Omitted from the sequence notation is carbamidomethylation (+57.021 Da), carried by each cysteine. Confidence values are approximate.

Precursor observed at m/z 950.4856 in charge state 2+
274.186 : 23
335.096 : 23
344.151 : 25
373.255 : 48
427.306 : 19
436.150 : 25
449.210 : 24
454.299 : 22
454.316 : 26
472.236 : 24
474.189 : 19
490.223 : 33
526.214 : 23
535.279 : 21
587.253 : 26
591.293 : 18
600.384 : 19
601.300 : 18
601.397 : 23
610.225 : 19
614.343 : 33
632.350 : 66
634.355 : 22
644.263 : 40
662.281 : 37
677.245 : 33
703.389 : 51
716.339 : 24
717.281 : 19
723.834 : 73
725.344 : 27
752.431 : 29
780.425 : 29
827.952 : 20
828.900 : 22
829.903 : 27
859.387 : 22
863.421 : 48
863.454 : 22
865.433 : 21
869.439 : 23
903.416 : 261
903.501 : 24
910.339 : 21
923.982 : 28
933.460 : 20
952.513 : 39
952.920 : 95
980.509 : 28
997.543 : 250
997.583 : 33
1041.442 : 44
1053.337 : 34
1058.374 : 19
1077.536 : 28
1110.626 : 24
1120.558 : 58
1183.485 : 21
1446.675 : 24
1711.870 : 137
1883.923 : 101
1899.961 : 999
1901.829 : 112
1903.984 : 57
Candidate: TSGPFGDQIPAGGDNLVVR (prob. 90%)
Modifications: none
Formula: C82H130N24O28
Precursor error: +4.2 ppm
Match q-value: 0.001
Protein match: 4-diphosphocytidyl-2-C-methyl-D-erythritol kinase (ispE, B8H510)
Species: Caulobacter vibrioides
Measured neutral mass: 1898.957 Da
Order not shown by the fragments: T1-S2, G3-F5, G6-D7, P10-D14, N15-L16, V18-R19
Assignments: 274.186 y2, 373.255 y3, 490.223 b5, 600.384 y5, 644.263 b7-H2O, 662.281 b7, 903.416 b9, 980.509 y10-NH3, 997.543 y10, 1110.626 y11, 1711.870 y17, 1899.961 precursor

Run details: Derived from Caulobacter vibrioides NA1000. Sample details: strain: NA1000; medium: PYE. Proteins were digested with trypsin. The mass spectrometer was timsTOF Pro.